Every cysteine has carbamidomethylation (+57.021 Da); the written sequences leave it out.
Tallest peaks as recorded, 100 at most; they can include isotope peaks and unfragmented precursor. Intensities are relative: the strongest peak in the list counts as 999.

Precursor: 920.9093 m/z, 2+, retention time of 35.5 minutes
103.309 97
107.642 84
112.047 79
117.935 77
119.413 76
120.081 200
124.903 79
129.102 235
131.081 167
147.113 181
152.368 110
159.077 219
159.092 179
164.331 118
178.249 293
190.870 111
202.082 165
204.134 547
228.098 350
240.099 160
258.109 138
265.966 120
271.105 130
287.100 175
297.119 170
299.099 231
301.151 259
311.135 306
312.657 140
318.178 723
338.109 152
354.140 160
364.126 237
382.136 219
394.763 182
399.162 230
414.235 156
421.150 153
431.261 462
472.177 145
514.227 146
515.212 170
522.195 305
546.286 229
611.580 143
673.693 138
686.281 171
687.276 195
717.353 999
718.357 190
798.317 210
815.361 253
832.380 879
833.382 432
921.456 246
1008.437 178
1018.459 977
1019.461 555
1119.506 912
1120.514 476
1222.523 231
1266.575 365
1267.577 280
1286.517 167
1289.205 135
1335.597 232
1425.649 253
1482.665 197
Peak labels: y1 at 147.113, y2 at 204.134, y3 at 318.178, y4 at 431.261, y5 at 546.286, y7 at 717.353, y8 at 832.380, y9 at 1018.459, y10 at 1119.506, y11 at 1266.575, b2 at 159.077, y1-H2O at 129.102, y3-NH3 at 301.151, y4-NH3 at 414.235, y8-NH3 at 815.361, b3-H2O at 228.098, b5-H2O at 399.162, a2 at 131.081, int. SN at 202.082, int. DGN at 287.100, imm. F at 120.081, imm. W at 159.092, y7 iso1 at 718.357, y8 iso1 at 833.382, y9 iso1 at 1019.461, y10 iso1 at 1120.514, y11 iso1 at 1267.577
Best hit: GTSNGGTFTWDGNDLNGK - firm
Elemental formula: C77H113N23O30
Error: +0.9 ppm
Explained intensity: 61%
Bond coverage: 11 of 17
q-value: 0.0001

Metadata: The sample was taken from Prevotella intermedia ATCC 25611 = DSM 20706. Experimental condition: strain: ATCC 25611. Proteins were proteolysed with trypsin. Instrument of acquisition: Orbitrap Fusion Lumos.